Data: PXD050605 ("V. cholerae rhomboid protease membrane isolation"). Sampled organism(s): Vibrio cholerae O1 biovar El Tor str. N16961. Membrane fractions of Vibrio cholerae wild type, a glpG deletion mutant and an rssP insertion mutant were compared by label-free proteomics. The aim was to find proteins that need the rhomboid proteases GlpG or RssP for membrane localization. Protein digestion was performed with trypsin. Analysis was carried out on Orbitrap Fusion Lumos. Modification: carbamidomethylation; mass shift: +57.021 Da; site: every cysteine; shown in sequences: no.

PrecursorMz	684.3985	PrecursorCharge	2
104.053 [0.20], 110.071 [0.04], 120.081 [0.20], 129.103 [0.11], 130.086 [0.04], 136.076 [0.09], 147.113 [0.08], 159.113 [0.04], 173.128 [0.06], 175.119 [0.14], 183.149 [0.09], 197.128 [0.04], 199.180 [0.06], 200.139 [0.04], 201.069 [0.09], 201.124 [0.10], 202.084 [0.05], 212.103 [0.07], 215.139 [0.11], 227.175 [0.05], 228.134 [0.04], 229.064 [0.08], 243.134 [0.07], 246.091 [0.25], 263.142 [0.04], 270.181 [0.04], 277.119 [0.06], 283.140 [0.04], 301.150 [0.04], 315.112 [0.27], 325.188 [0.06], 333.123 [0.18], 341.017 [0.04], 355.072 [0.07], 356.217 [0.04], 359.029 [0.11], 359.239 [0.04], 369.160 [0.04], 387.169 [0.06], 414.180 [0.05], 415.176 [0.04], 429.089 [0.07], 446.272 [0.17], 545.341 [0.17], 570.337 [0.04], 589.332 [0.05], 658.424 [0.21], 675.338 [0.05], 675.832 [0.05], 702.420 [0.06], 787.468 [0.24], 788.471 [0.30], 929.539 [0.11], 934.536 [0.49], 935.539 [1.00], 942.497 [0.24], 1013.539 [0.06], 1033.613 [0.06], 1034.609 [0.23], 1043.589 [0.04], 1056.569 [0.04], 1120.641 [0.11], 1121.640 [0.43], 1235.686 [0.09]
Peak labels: 175.119 = y1, 589.332 = y5, 702.420 = y6, 929.539 = y8, 570.337 = y10++, 201.124 = a2
Sequences that fit:
  DLPINLLVVESR, probability 90%
Mods: none
Elemental formula: C61H106N16O19
Precursor mass error: +0.3 ppm
Bond coverage: 5 of 11
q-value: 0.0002
Source protein: cyclic-guanylate-specific phosphodiesterase (VC_1652, H9L4Q6)
Position in protein: 440-451
Taxon: Vibrio cholerae
Observed mass: 1366.782 Da
Residues whose order the peaks leave open: D1-L2, P3-I4, N5-L6, V8-S11